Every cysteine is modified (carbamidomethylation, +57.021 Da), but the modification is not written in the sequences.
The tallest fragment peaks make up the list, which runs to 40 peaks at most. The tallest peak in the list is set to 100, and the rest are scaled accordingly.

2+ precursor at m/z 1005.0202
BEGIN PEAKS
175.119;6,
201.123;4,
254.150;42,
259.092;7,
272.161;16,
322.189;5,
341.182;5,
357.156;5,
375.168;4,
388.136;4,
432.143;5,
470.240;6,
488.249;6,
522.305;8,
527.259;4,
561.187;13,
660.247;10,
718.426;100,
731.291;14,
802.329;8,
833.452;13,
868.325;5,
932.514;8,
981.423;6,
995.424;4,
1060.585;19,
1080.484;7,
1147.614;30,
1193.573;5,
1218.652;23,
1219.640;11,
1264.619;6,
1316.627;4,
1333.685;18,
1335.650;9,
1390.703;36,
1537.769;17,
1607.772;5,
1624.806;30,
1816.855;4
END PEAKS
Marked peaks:
175.12 → y1
322.19 → y2
522.31 → y4
718.43 → y6
833.45 → y7
1060.59 → y10
1147.61 → y11
1218.65 → y12
1333.69 → y13
1390.70 → y14
1537.77 → y15
1624.81 → y16
272.16 → b3
1607.77 → y16-NH3
254.15 → b3-H2O
201.12 → int(IS)
Rank 1: GTLISFGN[Deamidated]ASGAVDPVSLFR
Estimated probability: 0.98
Modified residues: deamidation on N8; Formula: C90H141N23O29; Monoisotopic mass: 2008.0266 Da; Mass error: -0.4 ppm; Observed mass: 2008.026 Da

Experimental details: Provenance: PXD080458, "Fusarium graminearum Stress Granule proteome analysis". The sample material stems from Fusarium graminearum. Experimental condition: extract: stress granule-enriched fraction. The proteins underwent trypsin digestion. Spectra were acquired on Q Exactive.